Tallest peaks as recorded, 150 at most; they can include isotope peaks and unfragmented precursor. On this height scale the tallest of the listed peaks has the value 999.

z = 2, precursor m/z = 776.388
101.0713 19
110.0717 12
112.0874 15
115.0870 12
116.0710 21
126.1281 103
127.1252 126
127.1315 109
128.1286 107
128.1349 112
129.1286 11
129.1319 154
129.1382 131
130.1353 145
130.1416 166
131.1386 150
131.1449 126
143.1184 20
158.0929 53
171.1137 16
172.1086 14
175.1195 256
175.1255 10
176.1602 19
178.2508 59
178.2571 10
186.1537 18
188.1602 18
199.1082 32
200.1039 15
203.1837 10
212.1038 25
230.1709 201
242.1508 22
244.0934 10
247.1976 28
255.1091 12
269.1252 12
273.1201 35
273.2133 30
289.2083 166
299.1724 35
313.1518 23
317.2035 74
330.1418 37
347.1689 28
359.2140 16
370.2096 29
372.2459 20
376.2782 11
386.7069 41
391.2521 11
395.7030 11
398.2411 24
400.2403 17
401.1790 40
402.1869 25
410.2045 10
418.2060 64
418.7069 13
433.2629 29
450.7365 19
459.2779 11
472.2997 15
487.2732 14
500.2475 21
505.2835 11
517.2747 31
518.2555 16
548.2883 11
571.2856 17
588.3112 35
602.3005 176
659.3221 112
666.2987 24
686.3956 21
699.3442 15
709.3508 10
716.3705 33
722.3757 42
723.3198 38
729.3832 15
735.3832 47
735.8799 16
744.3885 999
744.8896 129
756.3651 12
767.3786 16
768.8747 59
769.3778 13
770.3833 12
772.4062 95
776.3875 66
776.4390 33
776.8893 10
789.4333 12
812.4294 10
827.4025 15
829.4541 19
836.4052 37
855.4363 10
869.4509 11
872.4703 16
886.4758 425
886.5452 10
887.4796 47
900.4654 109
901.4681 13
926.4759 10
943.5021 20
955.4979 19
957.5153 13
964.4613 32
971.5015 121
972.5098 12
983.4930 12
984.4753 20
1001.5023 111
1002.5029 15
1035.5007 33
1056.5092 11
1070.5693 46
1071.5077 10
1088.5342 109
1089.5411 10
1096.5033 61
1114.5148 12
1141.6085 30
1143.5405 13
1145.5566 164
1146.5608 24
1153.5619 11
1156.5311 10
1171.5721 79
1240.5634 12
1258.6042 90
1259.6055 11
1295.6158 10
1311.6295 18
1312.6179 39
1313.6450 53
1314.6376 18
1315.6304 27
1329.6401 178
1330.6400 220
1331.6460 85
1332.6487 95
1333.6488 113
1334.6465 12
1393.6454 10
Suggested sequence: (tmt)-SM(ox)SDGLQAVAGDR
Certainty: 99%
Calculated mass: 1550.7562 Da
Share of listed intensity explained: 70%
Bonds covered: 11 of 12
Measured neutral mass: 1550.761 Da
Order not fixed by the main ion series: G11-D12
Fragment assignments: {"175.12": "y1", "347.17": "y3", "418.21": "y4", "517.27": "y5", "588.31": "y6", "716.37": "y7", "829.45": "y8", "886.48": "y9", "1001.50": "y10", "1088.53": "y11", "317.20": "b1", "666.30": "b4", "723.32": "b5", "836.41": "b6", "964.46": "b7", "1035.50": "b8", "158.09": "y1-NH3", "273.12": "y2-NH3", "330.14": "y3-NH3", "401.18": "y4-NH3", "500.25": "y5-NH3", "571.29": "y6-NH3", "699.34": "y7-NH3", "812.43": "y8-NH3", "869.45": "y9-NH3", "983.49": "y10-H2O", "984.48": "y10-NH3", "1071.51": "y11-NH3", "1171.57": "y12-CH4SO", "400.24": "b2-CH4SO", "487.27": "b3-CH4SO", "602.30": "b4-CH4SO", "659.32": "b5-CH4SO", "772.41": "b6-CH4SO", "900.47": "b7-CH4SO", "971.50": "b8-CH4SO", "1070.57": "b9-CH4SO", "1141.61": "b10-CH4SO", "289.21": "a1", "744.39": "parent-CH4SO²⁺", "767.38": "parent-H2O²⁺", "776.39": "parent²⁺", "242.15": "int. AVA", "244.09": "int. AGD", "299.17": "int. GLQ", "370.21": "int. GLQA", "101.07": "imm(Q)", "112.09": "imm(R-NH3)", "230.17": "whole tag", "126.13": "tag reporter", "127.13": "tag reporter", "127.13": "tag reporter", "128.13": "tag reporter", "128.13": "tag reporter", "129.13": "tag reporter", "129.13": "tag reporter", "129.14": "tag reporter", "130.14": "tag reporter", "130.14": "tag reporter", "131.14": "tag reporter", "131.14": "tag reporter", "744.89": "parent-CH4SO²⁺ iso1", "776.89": "parent²⁺ iso1", "887.48": "y9 iso1", "901.47": "b7-CH4SO iso1", "972.51": "b8-CH4SO iso1", "1002.50": "y10 iso1", "1089.54": "y11 iso1"}

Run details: The origin of the sample is Desulfitobacterium hafniense DCB-2. Sample details: strain: DCB-2; material: cells; extract: OFF-Gel peptide fraction; fraction: 01. Proteolysis: trypsin. Which instrument and fragmentation? Orbitrap Fusion Lumos and HCD.